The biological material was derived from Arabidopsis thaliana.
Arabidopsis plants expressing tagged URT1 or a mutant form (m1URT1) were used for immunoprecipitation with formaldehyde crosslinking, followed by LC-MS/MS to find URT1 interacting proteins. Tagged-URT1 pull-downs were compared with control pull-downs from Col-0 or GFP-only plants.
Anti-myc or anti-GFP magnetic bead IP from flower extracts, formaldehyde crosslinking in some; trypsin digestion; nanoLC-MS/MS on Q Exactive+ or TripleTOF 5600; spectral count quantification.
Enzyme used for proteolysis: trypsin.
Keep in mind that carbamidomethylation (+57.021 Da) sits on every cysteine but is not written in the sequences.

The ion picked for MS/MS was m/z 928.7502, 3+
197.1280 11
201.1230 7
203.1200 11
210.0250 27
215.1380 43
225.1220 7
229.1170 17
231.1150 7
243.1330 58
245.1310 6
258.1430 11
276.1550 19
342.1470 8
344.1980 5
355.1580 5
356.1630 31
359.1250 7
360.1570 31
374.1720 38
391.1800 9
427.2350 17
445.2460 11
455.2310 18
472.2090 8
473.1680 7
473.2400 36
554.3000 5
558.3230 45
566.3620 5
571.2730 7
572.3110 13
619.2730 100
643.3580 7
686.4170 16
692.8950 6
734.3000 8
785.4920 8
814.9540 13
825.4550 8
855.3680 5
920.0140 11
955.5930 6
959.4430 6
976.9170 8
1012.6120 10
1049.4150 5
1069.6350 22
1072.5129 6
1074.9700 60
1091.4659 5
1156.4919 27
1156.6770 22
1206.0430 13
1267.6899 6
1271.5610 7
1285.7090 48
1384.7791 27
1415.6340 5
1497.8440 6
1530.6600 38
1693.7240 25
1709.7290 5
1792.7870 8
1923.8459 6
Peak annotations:
276.1550,y2
391.1800,y3
619.2730,y5
734.3000,y6
1049.4150,y8
1709.7290,y13
855.3680,y13++
976.9170,y15++
1074.9700,y17++
1156.4919,y18++
1206.0430,y19++
1271.5610,y20++
243.1330,b2
374.1720,b3
473.2400,b4
258.1430,y2-H2O
225.1220,b2-H2O
356.1630,b3-H2O
455.2310,b4-H2O
215.1380,a2
445.2460,a4
197.1280,int(PV)
203.1200,int(MV-CO)
231.1150,int(MV)
245.1310,int(LM)
344.1980,int(LMV)
473.1680,int(EDPM)
Peptide: ELMVYPVNEPMREFWEDPMDEK
Estimated probability: 99%
Mods: none | Molecular formula: C124H182N28O39S3 | Error: +0.2 ppm | Share of listed intensity explained: 52% | Cleavages seen: 11 of 21 | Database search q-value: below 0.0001 | Neutral mass: 2783.229 Da | Residues whose order the peaks leave open: E1-L2, P6-V7, N8-E9, P10-F14, W15-E16, P18-M19, E21-K22